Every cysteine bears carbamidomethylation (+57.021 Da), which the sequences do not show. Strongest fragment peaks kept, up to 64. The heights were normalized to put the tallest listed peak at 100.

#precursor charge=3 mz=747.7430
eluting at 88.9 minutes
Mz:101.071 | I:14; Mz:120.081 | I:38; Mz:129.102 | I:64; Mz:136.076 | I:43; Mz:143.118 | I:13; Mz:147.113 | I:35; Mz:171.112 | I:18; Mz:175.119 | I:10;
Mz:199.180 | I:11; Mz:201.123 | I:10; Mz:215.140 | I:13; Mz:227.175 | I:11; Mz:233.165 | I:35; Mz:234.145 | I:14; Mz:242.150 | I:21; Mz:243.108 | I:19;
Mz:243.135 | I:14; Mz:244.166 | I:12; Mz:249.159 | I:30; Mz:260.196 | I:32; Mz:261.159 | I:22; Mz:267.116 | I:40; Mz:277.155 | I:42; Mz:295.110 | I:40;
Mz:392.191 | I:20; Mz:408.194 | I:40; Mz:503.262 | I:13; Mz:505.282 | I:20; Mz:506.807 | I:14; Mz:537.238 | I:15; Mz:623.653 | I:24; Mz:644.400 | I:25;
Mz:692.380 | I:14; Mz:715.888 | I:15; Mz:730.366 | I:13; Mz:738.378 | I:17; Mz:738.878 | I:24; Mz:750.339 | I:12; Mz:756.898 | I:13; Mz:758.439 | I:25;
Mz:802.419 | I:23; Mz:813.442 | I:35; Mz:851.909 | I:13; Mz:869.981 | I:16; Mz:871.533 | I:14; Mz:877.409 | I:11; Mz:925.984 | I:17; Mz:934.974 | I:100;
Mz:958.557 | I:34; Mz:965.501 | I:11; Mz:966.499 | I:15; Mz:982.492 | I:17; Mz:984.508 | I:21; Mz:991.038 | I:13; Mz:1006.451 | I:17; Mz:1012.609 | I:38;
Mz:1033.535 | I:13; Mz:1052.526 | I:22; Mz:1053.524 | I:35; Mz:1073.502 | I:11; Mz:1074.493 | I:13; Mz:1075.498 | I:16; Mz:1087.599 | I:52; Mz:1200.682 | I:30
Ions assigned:
- y1, 147.11
- y2, 260.20
- y9, 1012.61
- y9++, 506.81
- y13++, 692.38
- y14++, 756.90
- y15++, 813.44
- y16++, 869.98
- y18++, 991.04
- b2, 261.16
- b4, 503.26
- y1-H2O, 129.10
- a2, 233.17
- Q immonium, 101.07
- F immonium, 120.08
Assignment: LFNQILEGENAPAEVKEVLK
Conf.: very likely
Mods: none
Formula: C101H165N25O32
Precursor error: +0.9 ppm
Probable co-eluting peptide: M(+15.99)FLESINPSLISK/2 at m/z 747.90, with y2 234.15, b2 295.11, b3 408.19, b4 537.24, y6 644.40, y7 758.44, y9 958.56, y10 1087.60, y11 1200.68

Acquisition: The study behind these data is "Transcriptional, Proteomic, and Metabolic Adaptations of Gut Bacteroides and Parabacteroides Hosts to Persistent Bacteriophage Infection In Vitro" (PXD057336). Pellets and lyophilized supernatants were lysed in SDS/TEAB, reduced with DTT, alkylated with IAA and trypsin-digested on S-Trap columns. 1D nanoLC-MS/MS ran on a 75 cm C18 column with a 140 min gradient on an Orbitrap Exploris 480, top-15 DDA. Protease for the digest: trypsin. Measured on Orbitrap Exploris 480 (HCD).